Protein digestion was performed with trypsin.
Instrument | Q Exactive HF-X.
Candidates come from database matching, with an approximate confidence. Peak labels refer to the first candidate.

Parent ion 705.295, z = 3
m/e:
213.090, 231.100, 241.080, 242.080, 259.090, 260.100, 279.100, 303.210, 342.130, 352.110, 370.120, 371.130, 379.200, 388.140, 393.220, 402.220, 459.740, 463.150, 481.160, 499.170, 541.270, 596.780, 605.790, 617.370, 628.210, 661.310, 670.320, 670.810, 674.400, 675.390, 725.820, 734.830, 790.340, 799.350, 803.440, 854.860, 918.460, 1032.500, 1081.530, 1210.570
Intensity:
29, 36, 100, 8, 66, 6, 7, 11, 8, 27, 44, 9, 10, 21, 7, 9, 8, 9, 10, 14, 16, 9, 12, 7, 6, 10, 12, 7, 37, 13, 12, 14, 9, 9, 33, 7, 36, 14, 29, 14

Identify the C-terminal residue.
R, that is, arginine.

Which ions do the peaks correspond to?
303.21 -> y2+ | 617.37 -> y5+ | 674.40 -> y6+ | 803.44 -> y7+ | 402.22 -> y7++ | 918.46 -> y8+ | 459.74 -> y8++ | 1081.53 -> y9+ | 541.27 -> y9++ | 1210.57 -> y10+ | 605.79 -> y10++ | 670.32 -> y11++ | 734.83 -> y12++ | 799.35 -> y13++ | 259.09 -> b2+ | 388.14 -> b3+ | 393.22 -> y7-H2O++ | 596.78 -> y10-H2O++ | 661.31 -> y11-H2O++ | 725.82 -> y12-H2O++ | 790.34 -> y13-H2O++ | 854.86 -> y14-H2O++ | 241.08 -> b2-H2O+ | 370.12 -> b3-H2O+ | 499.17 -> b4-H2O+ | 628.21 -> b5-H2O+ | 231.10 -> a2+ | 279.10 -> YD internal

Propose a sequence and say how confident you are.
EEEEEEEEYDEGSNLKR, 0.99